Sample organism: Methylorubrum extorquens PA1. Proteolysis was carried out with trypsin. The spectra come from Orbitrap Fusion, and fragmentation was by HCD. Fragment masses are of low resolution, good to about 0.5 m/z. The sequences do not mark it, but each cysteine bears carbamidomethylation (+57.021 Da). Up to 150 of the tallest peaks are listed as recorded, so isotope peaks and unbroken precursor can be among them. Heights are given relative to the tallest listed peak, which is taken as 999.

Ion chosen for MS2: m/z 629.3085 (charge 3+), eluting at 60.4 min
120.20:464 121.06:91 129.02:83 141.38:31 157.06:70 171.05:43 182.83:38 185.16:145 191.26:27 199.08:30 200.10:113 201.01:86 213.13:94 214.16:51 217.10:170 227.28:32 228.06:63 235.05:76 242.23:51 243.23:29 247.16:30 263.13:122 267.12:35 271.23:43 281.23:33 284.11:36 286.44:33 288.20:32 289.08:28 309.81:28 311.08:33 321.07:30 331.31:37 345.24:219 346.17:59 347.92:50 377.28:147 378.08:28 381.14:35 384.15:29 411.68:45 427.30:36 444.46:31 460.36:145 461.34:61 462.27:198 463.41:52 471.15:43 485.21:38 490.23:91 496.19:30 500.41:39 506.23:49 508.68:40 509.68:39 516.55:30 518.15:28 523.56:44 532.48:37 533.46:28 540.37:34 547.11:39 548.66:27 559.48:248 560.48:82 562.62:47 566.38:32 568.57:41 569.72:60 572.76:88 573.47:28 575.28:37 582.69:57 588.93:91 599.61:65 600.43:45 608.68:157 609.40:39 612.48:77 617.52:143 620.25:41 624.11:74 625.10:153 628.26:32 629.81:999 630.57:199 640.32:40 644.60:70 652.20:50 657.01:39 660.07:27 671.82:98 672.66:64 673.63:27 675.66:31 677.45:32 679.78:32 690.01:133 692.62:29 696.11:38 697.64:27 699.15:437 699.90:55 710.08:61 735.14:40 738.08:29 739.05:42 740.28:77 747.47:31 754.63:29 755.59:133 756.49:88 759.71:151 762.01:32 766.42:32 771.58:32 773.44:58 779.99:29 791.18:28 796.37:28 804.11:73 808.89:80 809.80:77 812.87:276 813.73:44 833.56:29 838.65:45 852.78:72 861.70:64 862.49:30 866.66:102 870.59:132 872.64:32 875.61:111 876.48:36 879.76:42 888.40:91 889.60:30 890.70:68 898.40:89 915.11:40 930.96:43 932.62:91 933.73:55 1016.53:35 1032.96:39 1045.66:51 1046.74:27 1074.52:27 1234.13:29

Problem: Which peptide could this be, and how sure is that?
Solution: FDNLYGCKESLVDGIR, probability 99%

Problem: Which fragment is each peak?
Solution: {"120.20": "immonium F", "263.13": "b2", "288.20": "y2", "345.24": "y3", "377.28": "b3", "460.36": "y4", "461.34": "y4 isotope", "490.23": "b4", "559.48": "y5", "560.48": "y5 isotope", "588.93": "y10(2+)", "617.52": "y11(2+)", "699.15": "y12(2+)", "755.59": "y13(2+)", "759.71": "y7", "771.58": "b13(2+)", "812.87": "y14(2+)"}

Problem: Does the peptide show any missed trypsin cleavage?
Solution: Uncut after K8; total 1.